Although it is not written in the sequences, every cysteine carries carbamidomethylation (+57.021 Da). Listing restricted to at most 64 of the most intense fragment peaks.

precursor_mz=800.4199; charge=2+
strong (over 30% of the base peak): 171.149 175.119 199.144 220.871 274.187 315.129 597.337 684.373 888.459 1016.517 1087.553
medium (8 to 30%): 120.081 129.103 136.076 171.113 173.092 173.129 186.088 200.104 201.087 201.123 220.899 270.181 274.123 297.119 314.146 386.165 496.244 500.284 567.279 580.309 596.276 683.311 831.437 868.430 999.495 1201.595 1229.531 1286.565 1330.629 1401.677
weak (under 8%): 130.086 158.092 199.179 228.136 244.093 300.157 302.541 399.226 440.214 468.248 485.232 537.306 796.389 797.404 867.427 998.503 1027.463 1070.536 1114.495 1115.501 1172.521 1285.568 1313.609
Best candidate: VVAENAQGFSPPEVR (prob. 0.90)
Chemical formula: C70H110N20O23; Calculated mass: 1598.8053 Da; Precursor error: +12.5 ppm; Cleavages seen: 12 of 14; Source protein: Rhoptry protein ROP7 (BN1205_050030, A0A0F7UNS7); Protein's organism: Toxoplasma gondii; Measured neutral mass: 1598.825 Da
Annotated peaks:
immonium F: 120.08
y1-17: 158.09
VA internal: 171.11
a2: 171.15
AE-28 internal: 173.09
y1: 175.12
NA internal: 186.09
b2: 199.14
AQ internal: 200.10
AE internal: 201.09
EN internal: 244.09
b3: 270.18
y2: 274.19
AEN-18 internal: 297.12
VAE internal: 300.16
NAQ internal: 314.15
AEN internal: 315.13
AENA internal: 386.17
b4: 399.23
b5-17: 496.24
y4: 500.28
b6-17: 567.28
y5-17: 580.31
y5: 597.34
y6: 684.37
y7: 831.44
y8: 888.46
y9-18: 998.50
y9-17: 999.50
y9: 1016.52
y10-17: 1070.54
y10: 1087.55
y11: 1201.60
y12-17: 1313.61
y12: 1330.63
y13: 1401.68

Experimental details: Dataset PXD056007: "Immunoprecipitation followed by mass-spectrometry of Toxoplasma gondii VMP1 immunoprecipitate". The sample was obtained from Toxoplasma gondii RH. The study identifies interaction partners of the Toxoplasma gondii protein VMP1. Anti-HA immunoprecipitates from parasites expressing auxin-degradable, HA-tagged VMP1 (not treated with auxin) were compared with immunoprecipitates from the untagged parental line, in three experiments each. Conditions of this sample: strain: RH TIR1; material: tachyzoites grown in human foreskin fibroblasts; genotype: parental (RHTIR1); treatment: no auxin (IAA); time: 48 h post-infection; extract: anti-HA immunoprecipitate. Cleaved with trypsin. Instrument used: Q Exactive HF. Fragmentation used: HCD.